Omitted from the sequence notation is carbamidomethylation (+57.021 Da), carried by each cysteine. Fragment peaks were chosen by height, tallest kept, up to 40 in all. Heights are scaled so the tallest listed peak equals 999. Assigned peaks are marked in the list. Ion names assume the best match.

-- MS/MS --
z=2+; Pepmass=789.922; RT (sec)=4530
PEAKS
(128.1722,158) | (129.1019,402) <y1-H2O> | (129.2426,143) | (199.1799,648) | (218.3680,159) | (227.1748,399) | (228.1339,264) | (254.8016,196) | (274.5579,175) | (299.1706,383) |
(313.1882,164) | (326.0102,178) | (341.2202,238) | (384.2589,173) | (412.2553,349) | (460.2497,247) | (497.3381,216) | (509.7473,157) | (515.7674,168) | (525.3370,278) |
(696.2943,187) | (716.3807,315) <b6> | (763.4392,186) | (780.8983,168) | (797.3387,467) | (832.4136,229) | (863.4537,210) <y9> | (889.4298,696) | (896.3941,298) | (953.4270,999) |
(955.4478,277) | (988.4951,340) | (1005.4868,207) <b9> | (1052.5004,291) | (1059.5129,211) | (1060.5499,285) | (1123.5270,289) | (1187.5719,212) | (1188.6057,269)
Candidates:
- RVMTLDMGTVVAGTK 60%

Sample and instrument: The biological material was derived from Bacillus atrophaeus ATCC 9372. Conditions of this sample: strain: ATCC 9372; material: spores; extract: SDS-PAGE single band, trypsin digest. For digestion, trypsin was used. The data come from Q Exactive HF.